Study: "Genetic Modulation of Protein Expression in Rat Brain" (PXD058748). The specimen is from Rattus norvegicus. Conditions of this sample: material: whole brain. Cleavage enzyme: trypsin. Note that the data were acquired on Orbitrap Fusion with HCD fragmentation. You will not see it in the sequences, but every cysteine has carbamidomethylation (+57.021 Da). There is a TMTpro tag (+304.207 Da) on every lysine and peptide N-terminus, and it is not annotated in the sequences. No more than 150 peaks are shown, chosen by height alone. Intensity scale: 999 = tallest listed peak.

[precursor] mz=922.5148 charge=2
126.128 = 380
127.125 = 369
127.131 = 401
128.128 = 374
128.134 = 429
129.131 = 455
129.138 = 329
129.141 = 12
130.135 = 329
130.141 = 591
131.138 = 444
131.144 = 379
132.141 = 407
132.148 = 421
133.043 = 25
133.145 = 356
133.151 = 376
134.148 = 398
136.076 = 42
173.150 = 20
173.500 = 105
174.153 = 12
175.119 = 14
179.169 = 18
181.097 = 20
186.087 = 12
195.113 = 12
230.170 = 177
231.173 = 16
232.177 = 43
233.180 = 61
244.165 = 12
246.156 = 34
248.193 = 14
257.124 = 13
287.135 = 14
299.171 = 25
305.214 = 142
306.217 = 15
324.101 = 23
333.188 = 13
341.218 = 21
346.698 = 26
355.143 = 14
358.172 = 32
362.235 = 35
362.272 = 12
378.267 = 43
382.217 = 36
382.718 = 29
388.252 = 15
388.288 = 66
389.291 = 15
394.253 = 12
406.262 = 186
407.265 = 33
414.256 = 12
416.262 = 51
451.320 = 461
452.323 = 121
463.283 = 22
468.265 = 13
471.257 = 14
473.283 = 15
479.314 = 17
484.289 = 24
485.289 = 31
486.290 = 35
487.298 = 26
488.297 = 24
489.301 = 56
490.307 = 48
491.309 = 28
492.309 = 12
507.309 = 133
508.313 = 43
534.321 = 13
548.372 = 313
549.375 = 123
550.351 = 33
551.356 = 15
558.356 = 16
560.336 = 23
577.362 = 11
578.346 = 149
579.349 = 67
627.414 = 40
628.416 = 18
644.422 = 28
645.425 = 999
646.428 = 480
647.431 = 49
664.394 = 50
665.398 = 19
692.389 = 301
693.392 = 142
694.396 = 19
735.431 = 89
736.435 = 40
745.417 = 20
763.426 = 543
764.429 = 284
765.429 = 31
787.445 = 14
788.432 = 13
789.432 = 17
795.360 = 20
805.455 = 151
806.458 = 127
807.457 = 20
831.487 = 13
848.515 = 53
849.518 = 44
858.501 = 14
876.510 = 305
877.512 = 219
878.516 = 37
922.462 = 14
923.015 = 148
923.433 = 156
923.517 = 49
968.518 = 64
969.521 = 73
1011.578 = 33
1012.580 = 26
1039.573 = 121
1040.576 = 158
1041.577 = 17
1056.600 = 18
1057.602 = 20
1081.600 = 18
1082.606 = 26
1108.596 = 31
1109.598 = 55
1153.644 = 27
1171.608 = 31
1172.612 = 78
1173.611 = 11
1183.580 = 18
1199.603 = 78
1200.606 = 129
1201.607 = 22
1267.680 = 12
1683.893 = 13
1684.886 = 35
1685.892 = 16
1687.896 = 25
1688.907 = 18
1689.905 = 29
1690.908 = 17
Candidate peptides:
#1 TTANAIYCPPK [confident, 99%]
PTMs: only the fixed ones
Chemical formula: C70[13C]14H136N16[15N]4O23S
Monoisotopic mass: 1843.0159 Da
Error: -0.5 ppm
Intensity explained: 86%
Backbone bonds with an ion: 10 of 10
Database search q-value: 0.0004
Observed mass: 1843.015 Da
Order not shown by the fragments: none
Assignments: 126.128 reporter | 127.125 reporter | 127.131 reporter | 128.128 reporter | 128.134 reporter | 129.131 reporter | 129.138 reporter | 129.141 reporter | 130.135 reporter | 130.141 reporter | 131.138 reporter | 131.144 reporter | 132.141 reporter | 132.148 reporter | 133.043 imm(C(cam)) | 133.145 reporter | 133.151 reporter | 134.148 reporter | 136.076 imm(Y) | 186.087 internal AN | 195.113 internal PP | 257.124 internal ANA | 287.135 internal TAN | 299.171 internal NAI | 305.214 cleaved tag | 306.217 cleaved tag M+1 | 324.101 internal YC | 355.143 internal CPP | 358.172 internal TANA | 378.267 a1 | 406.262 b1 | 407.265 b1 M+1 | 451.320 y1 | 452.323 y1 M+1 | 479.314 a2 | 489.301 b2-H2O | 507.309 b2 | 508.313 b2 M+1 | 548.372 y2 | 549.375 y2 M+1 | 550.351 a3 | 551.356 a3 M+1 | 560.336 b3-H2O | 578.346 b3 | 579.349 b3 M+1 | 627.414 y3-H2O | 628.416 y3-H2O M+1 | 645.425 y3 | 646.428 y3 M+1 | 647.431 y3 M+2 | 664.394 a4 | 665.398 a4 M+1 | 692.389 b4 | 693.392 b4 M+1 | 694.396 b4 M+2 | 735.431 a5 | 736.435 a5 M+1 | 745.417 b5-H2O | 763.426 b5 | 764.429 b5 M+1 | 765.429 b5 M+2 | 787.445 y4-H2O | 788.432 y4-NH3 | 805.455 y4 | 806.458 y4 M+1 | 807.457 y4 M+2 | 848.515 a6 | 849.518 a6 M+1 | 858.501 b6-H2O | 876.510 b6 | 877.512 b6 M+1 | 878.516 b6 M+2 | 968.518 y5 | 969.521 y5 M+1 | 1011.578 a7 | 1012.580 a7 M+1 | 1039.573 b7 | 1040.576 b7 M+1 | 1041.577 b7 M+2 | 1081.600 y6 | 1171.608 a8 | 1199.603 b8